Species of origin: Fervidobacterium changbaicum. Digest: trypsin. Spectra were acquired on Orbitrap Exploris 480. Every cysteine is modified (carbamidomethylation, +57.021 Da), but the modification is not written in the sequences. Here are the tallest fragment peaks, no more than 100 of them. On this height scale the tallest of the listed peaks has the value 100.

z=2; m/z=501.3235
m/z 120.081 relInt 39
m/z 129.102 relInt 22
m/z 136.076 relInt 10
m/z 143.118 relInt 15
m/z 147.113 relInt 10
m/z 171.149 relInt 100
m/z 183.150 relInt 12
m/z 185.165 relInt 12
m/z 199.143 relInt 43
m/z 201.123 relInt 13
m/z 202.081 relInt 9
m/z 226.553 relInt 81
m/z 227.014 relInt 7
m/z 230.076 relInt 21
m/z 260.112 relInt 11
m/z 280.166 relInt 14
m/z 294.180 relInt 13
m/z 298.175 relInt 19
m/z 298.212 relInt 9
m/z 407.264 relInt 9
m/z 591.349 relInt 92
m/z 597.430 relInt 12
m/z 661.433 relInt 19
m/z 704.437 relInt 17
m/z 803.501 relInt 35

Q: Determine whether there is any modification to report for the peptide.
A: No, nothing to report.

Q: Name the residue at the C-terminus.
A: It is lysine (K).

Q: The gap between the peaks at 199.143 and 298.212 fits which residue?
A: The match is valine (V): gap 99.069, residue mass 99.068.

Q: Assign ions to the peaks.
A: [(147.113, "y1 +K"), (294.180, "y2 +F"), (407.264, "y3 +I"), (591.349, "y5 +PS"), (704.437, "y6 +I"), (803.501, "y7 +V"), (199.143, "b2 +VV"), (298.212, "b3 +V"), (129.102, "y1-H2O"), (171.149, "a2"), (201.123, "internal-SI"), (280.166, "internal-IPS-H2O"), (298.175, "internal-IPS"), (120.081, "Imm-F")]

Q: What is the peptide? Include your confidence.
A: VVVIPSIFK 0.99

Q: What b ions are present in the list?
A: b2 and b3.